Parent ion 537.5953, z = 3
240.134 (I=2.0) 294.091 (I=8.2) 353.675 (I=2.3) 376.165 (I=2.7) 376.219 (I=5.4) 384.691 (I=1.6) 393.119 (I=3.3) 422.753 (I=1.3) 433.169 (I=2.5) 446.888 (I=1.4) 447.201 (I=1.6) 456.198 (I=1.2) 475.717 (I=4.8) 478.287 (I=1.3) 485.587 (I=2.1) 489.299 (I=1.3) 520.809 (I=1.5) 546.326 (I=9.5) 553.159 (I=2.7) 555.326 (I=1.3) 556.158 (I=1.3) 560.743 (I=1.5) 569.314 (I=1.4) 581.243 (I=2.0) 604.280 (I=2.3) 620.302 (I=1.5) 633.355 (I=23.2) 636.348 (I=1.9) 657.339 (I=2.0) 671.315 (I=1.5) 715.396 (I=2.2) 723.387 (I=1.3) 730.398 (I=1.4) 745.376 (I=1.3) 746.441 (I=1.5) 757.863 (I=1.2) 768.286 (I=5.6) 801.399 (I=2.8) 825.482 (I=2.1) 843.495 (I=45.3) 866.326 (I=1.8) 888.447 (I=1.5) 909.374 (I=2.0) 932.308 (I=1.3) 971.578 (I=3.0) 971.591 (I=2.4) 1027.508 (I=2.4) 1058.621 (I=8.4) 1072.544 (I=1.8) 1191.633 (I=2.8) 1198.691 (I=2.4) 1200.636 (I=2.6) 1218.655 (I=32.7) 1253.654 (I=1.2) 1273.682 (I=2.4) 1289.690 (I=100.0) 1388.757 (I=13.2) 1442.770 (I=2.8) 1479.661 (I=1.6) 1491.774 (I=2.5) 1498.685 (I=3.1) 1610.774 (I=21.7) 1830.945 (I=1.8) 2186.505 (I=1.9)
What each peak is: 376.219 y4, 489.299 y5, 546.326 y6, 633.355 y7, 746.441 y8, 843.495 y9, 971.591 y10, 1058.621 y11, 1218.655 y12, 1289.690 y13, 1388.757 y14, 553.159 b4, 768.286 b6, 433.169 b7²⁺, 825.482 y9-H2O, 520.809 y11-H2O²⁺, 1200.636 y12-H2O, 636.348 y13-H2O²⁺, 294.091 a2, 1610.774 parent, 376.165 C[Carbamidomethyl]SK internal, 447.201 AC[Carbamidomethyl]SK internal
Peptide: C[Cysteinyl]VAC[Carbamidomethyl]SKPISGLTGAK
Conf.: 85%
Mods: cysteinylation on C1 and carbamidomethylation on C4 | Precursor mass error: +0.9 ppm | Intensity explained: 78% | Cleavages seen: 11 of 14 | Protein's organism: Homo sapiens | Residues whose order the peaks leave open: T12-K15

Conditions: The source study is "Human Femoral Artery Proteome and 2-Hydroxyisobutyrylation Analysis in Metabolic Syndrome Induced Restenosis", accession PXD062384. The sample under study is from Homo sapiens. Protein cleavage by trypsin. Acquisition was done on timsTOF Pro. Multiply charged fragments may be listed at their singly charged m/z, since the data were charge-deconvoluted.